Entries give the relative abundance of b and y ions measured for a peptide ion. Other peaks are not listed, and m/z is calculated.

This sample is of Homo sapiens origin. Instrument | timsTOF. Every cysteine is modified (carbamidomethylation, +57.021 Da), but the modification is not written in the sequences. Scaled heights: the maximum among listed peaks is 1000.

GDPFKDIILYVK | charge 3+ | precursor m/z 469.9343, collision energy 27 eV
- 1138.687	50 <y9>
- 991.619	199 <y8>
- 886.467	276 <b8>
- 863.524	303 <y7>
- 773.383	452 <b7>
- 748.497	222 <y6>
- 660.299	421 <b6>
- 635.413	326 <y5>
- 618.374	366 <y10 2+>
- 569.847	434 <y9 2+>
- 522.329	1000 <y4>
- 496.313	326 <y8 2+>
- 417.177	231 <b4>
- 409.245	529 <y3>

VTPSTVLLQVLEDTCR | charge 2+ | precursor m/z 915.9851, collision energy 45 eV
- 1345.714	675 <y11>
- 1246.646	236 <y10>
- 1020.478	569 <y8>
- 939.551	350 <b9>
- 892.419	285 <y7>
- 811.492	276 <b8>
- 793.351	390 <y6>
- 698.408	390 <b7>
- 680.267	488 <y5>
- 585.324	1000 <b6>
- 551.224	797 <y4>
- 436.197	390 <y3>
- 385.208	593 <b4>

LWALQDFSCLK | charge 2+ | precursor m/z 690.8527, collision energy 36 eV
- 1081.535	1000 <y9>
- 1010.498	564 <y8>
- 961.478	157 <b8>
- 897.413	868 <y7>
- 769.355	997 <y6>
- 727.377	418 <b6>
- 654.328	543 <y5>
- 612.350	193 <b5>
- 507.260	486 <y4>
- 484.292	182 <b4>
- 420.228	596 <y3>
- 371.208	604 <b3>
- 300.171	954 <b2>
- 260.197	286 <y2>